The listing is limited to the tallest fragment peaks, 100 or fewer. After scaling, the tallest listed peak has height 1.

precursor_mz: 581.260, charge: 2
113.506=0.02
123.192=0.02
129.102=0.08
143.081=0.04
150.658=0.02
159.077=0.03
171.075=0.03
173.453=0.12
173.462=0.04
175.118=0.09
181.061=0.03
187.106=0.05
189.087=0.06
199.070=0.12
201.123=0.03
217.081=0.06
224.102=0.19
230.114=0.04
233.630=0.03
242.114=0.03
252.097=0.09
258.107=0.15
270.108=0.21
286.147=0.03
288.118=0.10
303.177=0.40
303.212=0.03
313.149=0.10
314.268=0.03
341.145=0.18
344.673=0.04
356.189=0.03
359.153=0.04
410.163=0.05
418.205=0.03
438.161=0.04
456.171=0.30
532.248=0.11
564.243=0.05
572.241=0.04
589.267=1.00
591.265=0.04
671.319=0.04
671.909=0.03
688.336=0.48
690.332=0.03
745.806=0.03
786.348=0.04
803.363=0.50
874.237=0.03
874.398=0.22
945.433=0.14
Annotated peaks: [(175.12, "y1+"), (303.18, "y2+"), (418.21, "y3+"), (532.25, "y4+"), (589.27, "y5+"), (688.34, "y6+"), (344.67, "y6++"), (803.36, "y7+"), (874.40, "y8+"), (945.43, "y9+"), (217.08, "b2+"), (288.12, "b3+"), (359.15, "b4+"), (286.15, "y2-NH3+"), (572.24, "y5-NH3+"), (199.07, "b2-H2O+"), (270.11, "b3-H2O+"), (341.15, "b4-H2O+"), (456.17, "b5-H2O+"), (189.09, "a2+"), (143.08, "int AA"), (159.08, "int SA"), (230.11, "int SAA"), (258.11, "int AAD")]
Peptide matches: {"ESAADVGNDQR": 0.99}
Calculated monoisotopic mass: 1160.5058 Da
Backbone bonds with an ion: 9 of 10
Organism: [Clostridium] asparagiforme
Neutral mass: 1160.505 Da

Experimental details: Conditions of this sample: material: cell lysate; treatment: vehicle (DMSO); time: 4 h. Protease: trypsin. Instrument = Orbitrap Fusion.